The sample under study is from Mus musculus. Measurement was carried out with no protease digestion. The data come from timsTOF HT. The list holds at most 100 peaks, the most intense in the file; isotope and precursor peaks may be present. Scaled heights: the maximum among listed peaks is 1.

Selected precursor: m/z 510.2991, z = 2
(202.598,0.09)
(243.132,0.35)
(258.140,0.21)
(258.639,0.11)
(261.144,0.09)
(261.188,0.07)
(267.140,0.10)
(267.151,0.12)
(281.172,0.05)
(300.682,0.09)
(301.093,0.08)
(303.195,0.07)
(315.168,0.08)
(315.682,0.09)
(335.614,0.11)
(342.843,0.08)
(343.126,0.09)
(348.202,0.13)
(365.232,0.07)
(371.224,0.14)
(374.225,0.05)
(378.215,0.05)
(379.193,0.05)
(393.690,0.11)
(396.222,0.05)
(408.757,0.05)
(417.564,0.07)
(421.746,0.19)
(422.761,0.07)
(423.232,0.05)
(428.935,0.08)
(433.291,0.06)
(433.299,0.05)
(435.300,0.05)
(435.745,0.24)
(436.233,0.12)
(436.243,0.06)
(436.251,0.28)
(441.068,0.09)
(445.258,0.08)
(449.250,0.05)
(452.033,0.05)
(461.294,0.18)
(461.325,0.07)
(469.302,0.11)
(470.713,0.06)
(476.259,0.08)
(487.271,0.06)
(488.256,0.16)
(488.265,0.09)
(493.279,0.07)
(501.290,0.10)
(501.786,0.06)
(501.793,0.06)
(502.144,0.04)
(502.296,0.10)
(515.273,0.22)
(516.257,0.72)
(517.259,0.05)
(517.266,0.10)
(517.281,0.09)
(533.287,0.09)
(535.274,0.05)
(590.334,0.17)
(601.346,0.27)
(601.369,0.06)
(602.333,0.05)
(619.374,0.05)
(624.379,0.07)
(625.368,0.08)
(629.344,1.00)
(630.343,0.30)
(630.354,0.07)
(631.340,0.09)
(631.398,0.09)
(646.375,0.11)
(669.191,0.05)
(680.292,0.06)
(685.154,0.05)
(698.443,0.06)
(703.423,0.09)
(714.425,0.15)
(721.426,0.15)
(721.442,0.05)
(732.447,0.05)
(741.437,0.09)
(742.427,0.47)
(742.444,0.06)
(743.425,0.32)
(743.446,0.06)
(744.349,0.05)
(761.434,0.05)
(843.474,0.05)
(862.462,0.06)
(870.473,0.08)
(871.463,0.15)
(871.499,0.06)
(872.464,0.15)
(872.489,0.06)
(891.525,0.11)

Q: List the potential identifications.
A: QGLPHLLEL
Certainty: very high, 99%

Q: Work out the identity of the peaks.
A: 243.13 y2-H2O, 258.14 b5-H2O(2+), 258.64 b5-H2O(2+)+i, 261.14 y2, 267.15 b5(2+), 315.17 b6-NH3(2+), 348.20 internal LPH, 371.22 b7-H2O(2+), 374.23 y3, 378.22 b4-H2O, 379.19 b4-NH3, 396.22 b4, 408.76 y7-H2O(2+), 435.75 b8-H2O(2+), 436.23 b8-NH3(2+), 436.24 b8-H2O(2+)+i, 469.30 y4-H2O, 493.28 internal HLLE, 501.29 prec-H2O(2+), 501.79 prec-H2O(2+)+i, 515.27 b5-H2O, 516.26 b5-NH3, 517.26 b5-NH3+i, 533.29 b5, 590.33 internal PHLLE, 624.38 y5, 629.34 b6-NH3, 630.34 b6-NH3+i, 646.38 b6, 703.42 y6-H2O, 721.43 y6, 741.44 b7-H2O, 742.43 b7-NH3, 742.44 b7-H2O+i, 743.43 b7-NH3+i, 743.45 b7-H2O+2i, 870.47 b8-H2O, 871.46 b8-NH3, 872.46 b8-NH3+i, 891.53 y8

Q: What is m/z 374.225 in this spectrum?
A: The m/z 374.225 peak is y3, meaning the last 3 residues (LEL), charge 1+.

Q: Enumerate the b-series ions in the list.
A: b4, b5 and b6.